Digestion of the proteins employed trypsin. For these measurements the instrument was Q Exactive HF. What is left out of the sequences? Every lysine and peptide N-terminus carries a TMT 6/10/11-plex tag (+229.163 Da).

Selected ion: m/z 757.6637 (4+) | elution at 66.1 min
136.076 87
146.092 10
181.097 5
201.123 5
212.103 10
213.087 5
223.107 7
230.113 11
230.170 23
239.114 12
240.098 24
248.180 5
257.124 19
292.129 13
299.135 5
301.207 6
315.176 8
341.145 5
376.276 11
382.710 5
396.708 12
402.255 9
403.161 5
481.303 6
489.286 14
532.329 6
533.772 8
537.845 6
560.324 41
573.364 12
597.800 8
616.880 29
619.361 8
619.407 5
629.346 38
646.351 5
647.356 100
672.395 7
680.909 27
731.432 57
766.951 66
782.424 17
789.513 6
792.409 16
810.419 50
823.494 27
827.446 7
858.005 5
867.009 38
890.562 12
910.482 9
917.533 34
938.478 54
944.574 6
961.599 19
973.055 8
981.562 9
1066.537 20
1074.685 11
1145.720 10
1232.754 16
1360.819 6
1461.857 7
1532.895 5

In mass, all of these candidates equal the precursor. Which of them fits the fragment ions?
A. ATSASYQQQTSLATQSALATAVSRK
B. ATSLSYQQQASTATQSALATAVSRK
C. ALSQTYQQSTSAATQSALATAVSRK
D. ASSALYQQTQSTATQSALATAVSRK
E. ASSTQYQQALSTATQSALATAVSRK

ATSASYQQQTSLATQSALATAVSRK, candidate A.

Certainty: 0.99
Matched peaks:
- immonium Y, 136.076
- int. SL, 201.123
- int. QT-H2O, 212.103
- int. QT, 230.113
- tag ion, 230.170
- int. QQ, 257.124
- int. YQ, 292.129
- b1+, 301.207
- y1+, 376.276
- b2+, 402.255
- y7++, 481.303
- b3+, 489.286
- a4+, 532.329
- y8++, 537.845
- b4+, 560.324
- y9++, 573.364
- y10++, 616.880
- a5+, 619.361
- y3+, 619.407
- b5-H2O+, 629.346
- b5+, 647.356
- y11-NH3++, 672.395
- y11++, 680.909
- y12++, 731.432
- y13++, 766.951
- a6+, 782.424
- y5+, 789.513
- b6-H2O+, 792.409
- b6+, 810.419
- y14++, 823.494
- y15-H2O++, 858.005
- y15++, 867.009
- y6+, 890.562
- a7+, 910.482
- y16++, 917.533
- b7+, 938.478
- y7-NH3+, 944.574
- y7+, 961.599
- y17-NH3++, 973.055
- y17++, 981.562
- b8+, 1066.537
- y8+, 1074.685
- y9+, 1145.720
- y10+, 1232.754
- y11+, 1360.819
- y12+, 1461.857
- y13+, 1532.895